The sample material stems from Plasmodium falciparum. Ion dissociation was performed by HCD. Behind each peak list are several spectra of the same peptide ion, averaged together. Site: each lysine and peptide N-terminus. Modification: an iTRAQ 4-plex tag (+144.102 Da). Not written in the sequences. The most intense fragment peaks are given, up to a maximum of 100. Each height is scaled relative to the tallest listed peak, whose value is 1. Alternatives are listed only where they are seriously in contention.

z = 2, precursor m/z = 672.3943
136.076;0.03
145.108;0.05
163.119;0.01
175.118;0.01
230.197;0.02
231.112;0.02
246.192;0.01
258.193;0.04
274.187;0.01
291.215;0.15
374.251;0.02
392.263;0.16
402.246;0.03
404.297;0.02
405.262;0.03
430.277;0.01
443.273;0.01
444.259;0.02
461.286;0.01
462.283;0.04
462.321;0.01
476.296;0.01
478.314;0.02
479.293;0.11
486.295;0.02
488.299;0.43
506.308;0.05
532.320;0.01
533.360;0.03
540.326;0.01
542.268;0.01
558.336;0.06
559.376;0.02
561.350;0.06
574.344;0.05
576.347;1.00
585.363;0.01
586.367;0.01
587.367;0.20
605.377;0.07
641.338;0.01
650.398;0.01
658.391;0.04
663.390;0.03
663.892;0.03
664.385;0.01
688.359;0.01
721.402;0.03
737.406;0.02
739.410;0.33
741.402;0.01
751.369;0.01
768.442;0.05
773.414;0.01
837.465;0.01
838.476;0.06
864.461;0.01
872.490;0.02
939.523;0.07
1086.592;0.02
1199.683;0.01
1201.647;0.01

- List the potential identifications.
  LFTVYPSTK
Conf.: 0.99

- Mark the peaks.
  291.215 y1 +K; 392.263 y2 +T; 479.293 y3 +S; 576.347 y4 +P; 739.410 y5 +Y; 838.476 y6 +V; 939.523 y7 +T; 1086.592 y8 +F; 258.193 b1 +L; 405.262 b2 +F; 506.308 b3 +T; 605.377 b4 +V; 768.442 b5 +Y; 274.187 y1-NH3; 374.251 y2-H2O; 461.286 y3-H2O; 558.336 y4-H2O; 721.402 y5-H2O; 488.299 b3-H2O; 587.367 b4-H2O; 230.197 a1; 478.314 a3; 663.390 parent-H2O^2+; 136.076 Imm-Y; 145.108 tag ion; 663.892 parent-H2O^2+ isotope; 664.385 parent-H2O^2+ 2nd isotope

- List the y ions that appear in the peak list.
  y1, y2, y3, y4, y5, y6, y7 and y8.